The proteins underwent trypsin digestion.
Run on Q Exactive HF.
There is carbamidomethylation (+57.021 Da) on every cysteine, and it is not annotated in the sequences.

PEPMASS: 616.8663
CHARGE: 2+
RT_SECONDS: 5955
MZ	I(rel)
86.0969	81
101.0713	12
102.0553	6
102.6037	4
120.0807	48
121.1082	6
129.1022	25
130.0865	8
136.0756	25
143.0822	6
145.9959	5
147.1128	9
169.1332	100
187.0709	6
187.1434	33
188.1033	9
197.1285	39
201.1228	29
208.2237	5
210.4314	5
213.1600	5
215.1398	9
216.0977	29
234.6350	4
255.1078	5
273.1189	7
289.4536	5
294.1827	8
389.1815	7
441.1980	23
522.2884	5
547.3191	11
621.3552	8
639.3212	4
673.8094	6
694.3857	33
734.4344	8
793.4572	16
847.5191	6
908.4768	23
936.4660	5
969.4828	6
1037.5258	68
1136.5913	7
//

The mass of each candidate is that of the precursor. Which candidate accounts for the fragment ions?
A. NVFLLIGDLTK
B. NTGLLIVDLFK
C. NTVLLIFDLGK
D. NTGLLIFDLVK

B, namely NTGLLIVDLFK. b and y ions matched: 1 for A, 8 for B, 2 for C and 6 for D.

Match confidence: firm
Peak assignments: 86.0969 (L/I immonium) | 120.0807 (F immonium) | 129.1022 (y1-H2O) | 130.0865 (y1-NH3) | 147.1128 (y1) | 188.1033 (a2) | 216.0977 (b2) | 255.1078 (b3-H2O) | 273.1189 (b3) | 294.1827 (y2) | 522.2884 (y4) | 621.3552 (y5) | 734.4344 (y6) | 847.5191 (y7)